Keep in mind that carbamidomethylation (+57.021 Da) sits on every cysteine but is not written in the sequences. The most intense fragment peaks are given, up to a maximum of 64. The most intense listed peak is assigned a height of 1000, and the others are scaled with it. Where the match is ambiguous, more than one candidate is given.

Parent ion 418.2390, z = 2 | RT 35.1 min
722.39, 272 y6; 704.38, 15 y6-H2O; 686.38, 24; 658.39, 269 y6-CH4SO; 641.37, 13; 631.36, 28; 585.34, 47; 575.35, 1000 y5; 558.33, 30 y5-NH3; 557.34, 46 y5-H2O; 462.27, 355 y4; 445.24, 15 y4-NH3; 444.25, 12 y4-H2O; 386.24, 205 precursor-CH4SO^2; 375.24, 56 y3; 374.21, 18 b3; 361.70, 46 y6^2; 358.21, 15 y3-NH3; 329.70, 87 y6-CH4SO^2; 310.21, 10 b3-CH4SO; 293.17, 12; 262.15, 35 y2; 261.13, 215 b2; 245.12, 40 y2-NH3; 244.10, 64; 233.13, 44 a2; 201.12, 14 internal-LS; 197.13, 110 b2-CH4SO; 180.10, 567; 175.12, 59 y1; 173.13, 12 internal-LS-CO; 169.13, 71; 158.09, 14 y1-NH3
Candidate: IM(ox)LSLSR - high
PTMs: oxidation on M2 | Chemical formula: C35H66N10O11S | Theoretical neutral mass: 834.4633 Da | Precursor error: +0.1 ppm | Intensity explained: 78% | Protein's organism: Homo sapiens | Observed mass: 834.463 Da | Order not fixed by the main ion series: none

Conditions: Organism(s): Homo sapiens. Proteins were subjected to digestion with trypsin. Fragmentation by HCD.